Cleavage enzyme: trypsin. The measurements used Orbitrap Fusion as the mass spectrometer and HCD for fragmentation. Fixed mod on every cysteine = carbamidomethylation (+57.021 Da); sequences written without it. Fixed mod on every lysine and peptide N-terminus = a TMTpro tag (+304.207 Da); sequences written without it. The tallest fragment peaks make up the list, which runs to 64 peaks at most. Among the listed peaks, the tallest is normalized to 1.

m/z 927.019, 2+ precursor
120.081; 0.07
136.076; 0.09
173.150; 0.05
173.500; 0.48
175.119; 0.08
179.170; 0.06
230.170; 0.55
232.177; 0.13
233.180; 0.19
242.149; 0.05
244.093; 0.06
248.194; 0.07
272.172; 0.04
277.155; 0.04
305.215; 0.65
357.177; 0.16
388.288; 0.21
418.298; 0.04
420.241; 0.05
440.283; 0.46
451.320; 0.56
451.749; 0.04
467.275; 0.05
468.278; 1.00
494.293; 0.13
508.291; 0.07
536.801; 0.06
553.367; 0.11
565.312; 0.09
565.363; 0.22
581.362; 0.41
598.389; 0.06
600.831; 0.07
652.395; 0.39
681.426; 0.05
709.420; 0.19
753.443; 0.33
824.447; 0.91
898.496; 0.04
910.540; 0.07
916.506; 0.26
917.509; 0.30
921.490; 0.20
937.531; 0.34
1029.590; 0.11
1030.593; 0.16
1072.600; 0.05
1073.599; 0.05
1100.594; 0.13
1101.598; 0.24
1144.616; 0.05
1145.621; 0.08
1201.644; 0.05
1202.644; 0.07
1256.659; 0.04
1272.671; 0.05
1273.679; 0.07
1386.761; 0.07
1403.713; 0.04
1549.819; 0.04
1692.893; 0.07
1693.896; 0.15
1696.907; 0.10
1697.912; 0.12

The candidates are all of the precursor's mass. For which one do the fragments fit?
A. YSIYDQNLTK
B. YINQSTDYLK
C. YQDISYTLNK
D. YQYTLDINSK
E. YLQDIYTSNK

E, peptide YLQDIYTSNK.

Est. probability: 99%
Peak identities: 136.08 [Imm-Y] | 242.15 [internal-LQ] | 244.09 [internal-QD] | 277.16 [internal-IY] | 305.22 [whole tag] | 357.18 [internal-LQD] | 440.28 [a1] | 451.32 [y1] | 468.28 [b1] | 553.37 [a2] | 565.36 [y2] | 581.36 [b2] | 652.40 [y3] | 681.43 [a3] | 709.42 [b3] | 753.44 [y4] | 824.45 [b4] | 898.50 [y5-H2O] | 916.51 [y5] | 917.51 [y5 13C] | 937.53 [b5] | 1029.59 [y6] | 1072.60 [a6] | 1073.60 [a6 13C] | 1100.59 [b6] | 1144.62 [y7] | 1201.64 [b7] | 1202.64 [b7 13C] | 1272.67 [y8] | 1273.68 [y8 13C]